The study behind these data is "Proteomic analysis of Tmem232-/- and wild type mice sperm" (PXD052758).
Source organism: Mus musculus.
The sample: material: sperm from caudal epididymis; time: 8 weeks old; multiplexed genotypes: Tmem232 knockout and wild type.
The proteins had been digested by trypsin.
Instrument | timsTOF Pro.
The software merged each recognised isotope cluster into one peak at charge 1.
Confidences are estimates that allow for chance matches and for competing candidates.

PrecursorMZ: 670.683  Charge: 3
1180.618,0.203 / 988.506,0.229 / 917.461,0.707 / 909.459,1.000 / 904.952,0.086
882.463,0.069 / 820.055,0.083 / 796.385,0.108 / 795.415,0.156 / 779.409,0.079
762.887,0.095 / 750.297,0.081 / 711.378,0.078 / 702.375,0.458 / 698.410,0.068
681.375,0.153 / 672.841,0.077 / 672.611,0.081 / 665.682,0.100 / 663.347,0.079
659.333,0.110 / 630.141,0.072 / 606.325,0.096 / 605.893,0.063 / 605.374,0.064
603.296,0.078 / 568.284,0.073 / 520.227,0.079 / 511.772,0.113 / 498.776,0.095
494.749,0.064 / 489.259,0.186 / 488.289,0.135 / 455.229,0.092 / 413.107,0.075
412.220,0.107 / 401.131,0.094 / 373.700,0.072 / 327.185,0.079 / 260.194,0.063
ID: VIHMSLNNIASQVDNLNK, probability 99%
PTMs: none
Elemental formula: C85H144N26O28S
Monoisotopic mass: 2009.0364 Da
Matched intensity: 58%
Bonds covered: 9 of 17
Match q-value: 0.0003
Protein: Predicted gene, 61592 (Gm61592, A0ABA7IW14)
Observed mass: 2009.027 Da
Ion assignments: 455.23 b8++, 488.29 y4, 494.75 y9++, 511.77 b9++, 568.28 b5, 681.38 b6, 702.38 y6, 795.42 b7, 909.46 b8, 917.46 y8, 988.51 y9, 1180.62 b11